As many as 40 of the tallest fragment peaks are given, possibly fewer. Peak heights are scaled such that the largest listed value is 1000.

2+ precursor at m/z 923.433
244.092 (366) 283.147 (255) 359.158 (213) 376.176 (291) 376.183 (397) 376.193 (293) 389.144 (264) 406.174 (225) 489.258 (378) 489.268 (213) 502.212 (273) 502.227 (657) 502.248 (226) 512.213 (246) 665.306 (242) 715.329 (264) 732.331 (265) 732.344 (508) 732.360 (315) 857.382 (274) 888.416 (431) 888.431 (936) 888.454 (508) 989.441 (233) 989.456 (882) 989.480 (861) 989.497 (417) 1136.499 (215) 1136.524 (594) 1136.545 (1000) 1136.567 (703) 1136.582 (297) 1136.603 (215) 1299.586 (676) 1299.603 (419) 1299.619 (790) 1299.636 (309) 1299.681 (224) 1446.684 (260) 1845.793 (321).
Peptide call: LGDNFYFTGVQDINDK [99%]
Molecular formula: C83H120N20O28; Calculated mass: 1844.8581 Da; Explained intensity: 29%; Backbone bonds with an ion: 8 of 15; Taxon: Homo sapiens; Neutral mass: 1844.851 Da
Matched peaks: 376.183 y3, 489.268 y4, 732.360 y6, 888.431 y8, 989.497 y9, 1136.567 y10, 1299.619 y11, 1446.684 y12, 857.382 b7, 359.158 y3-NH3, 715.329 y6-NH3

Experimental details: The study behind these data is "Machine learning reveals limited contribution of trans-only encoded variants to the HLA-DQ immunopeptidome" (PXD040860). Taxon: Homo sapiens. Sample details: run type: fraction series; strain: IHW09084; material: HLA-homozygous B lymphoblastoid cells; medium: RPMI with 15% fetal bovine serum and sodium pyruvate; extract: HLA-DQ-bound peptides (SPVL3 antibody affinity eluate); fraction: RP-HPLC fraction 23. No protease digestion was performed before the peptides were measured. The measurements were made on TripleTOF 5600.